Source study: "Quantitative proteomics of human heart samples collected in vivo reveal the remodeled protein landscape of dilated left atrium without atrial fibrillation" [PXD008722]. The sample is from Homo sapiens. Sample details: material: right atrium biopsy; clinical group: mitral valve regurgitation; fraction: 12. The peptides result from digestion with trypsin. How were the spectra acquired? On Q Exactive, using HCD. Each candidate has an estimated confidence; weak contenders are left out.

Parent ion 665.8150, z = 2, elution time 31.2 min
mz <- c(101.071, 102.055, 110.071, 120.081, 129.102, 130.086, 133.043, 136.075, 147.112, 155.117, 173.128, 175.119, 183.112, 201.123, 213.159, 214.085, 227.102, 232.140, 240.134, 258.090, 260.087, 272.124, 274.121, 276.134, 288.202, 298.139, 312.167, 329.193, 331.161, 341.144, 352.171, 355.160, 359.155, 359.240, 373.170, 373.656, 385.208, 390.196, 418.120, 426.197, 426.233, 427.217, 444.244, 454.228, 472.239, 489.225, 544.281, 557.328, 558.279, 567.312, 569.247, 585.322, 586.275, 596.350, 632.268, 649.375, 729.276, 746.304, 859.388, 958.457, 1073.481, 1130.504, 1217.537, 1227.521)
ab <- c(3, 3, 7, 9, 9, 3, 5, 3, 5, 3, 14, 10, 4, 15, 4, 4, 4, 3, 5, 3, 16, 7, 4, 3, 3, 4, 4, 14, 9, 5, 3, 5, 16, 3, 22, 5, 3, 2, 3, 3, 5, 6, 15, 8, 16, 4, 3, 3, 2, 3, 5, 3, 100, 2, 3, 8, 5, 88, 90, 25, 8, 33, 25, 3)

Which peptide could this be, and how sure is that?
  LSGDVLC[+57.0215]PC[+57.0215]PGR, firm

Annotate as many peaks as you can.
175.119 (y1) | 232.140 (y2) | 329.193 (y3) | 489.225 (y4) | 586.275 (y5) | 746.304 (y6) | 373.656 (y6²⁺) | 859.388 (y7) | 958.457 (y8) | 1073.481 (y9) | 1130.504 (y10) | 1217.537 (y11) | 201.123 (b2) | 373.170 (b4) | 472.239 (b5) | 585.322 (b6) | 312.167 (y3-NH3) | 569.247 (y5-NH3) | 729.276 (y6-NH3) | 183.112 (b2-H2O) | 240.134 (b3-H2O) | 355.160 (b4-H2O) | 454.228 (b5-H2O) | 567.312 (b6-H2O) | 173.128 (a2) | 444.244 (a5) | 557.328 (a6) | 213.159 (VL internal) | 258.090 (C[+57.0215]P internal) | 260.087 (SGD internal) | 272.124 (GDV internal) | 274.121 (LC[+57.0215] internal) | 359.155 (SGDV internal) | 385.208 (GDVL internal) | 418.120 (C[+57.0215]PC[+57.0215] internal) | 133.043 (imm C(cam))